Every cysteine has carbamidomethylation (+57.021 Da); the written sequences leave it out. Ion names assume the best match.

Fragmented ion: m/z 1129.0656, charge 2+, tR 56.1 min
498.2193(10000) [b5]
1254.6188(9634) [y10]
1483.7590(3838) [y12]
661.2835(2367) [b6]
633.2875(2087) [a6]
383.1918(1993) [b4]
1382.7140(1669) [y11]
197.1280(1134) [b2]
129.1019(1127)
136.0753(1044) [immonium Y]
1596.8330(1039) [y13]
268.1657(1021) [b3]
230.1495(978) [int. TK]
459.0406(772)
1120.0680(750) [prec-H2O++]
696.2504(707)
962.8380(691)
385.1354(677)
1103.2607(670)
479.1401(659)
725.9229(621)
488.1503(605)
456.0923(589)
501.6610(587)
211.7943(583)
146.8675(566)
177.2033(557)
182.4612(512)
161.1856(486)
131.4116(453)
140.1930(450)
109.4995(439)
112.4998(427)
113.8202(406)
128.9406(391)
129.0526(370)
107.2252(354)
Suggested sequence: [Delta:H(2)C(2)]-IGADDYITKPFSMEELVFR
Match probability: 0.40

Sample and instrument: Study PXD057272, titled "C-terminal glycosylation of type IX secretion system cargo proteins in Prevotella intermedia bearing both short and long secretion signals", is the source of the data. Sample: Prevotella intermedia ATCC 25611 = DSM 20706. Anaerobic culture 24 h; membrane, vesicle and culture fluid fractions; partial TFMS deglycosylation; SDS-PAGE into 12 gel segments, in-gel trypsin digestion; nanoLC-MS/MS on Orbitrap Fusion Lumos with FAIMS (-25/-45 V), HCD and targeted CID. Sample conditions: strain: ATCC 25611; medium: brain-heart infusion and tryptic soy broth with hemin, vitamin K and cysteine; time: 24 h growth. Peptides were produced with trypsin as the protease. Acquisition instrument: Orbitrap Fusion Lumos.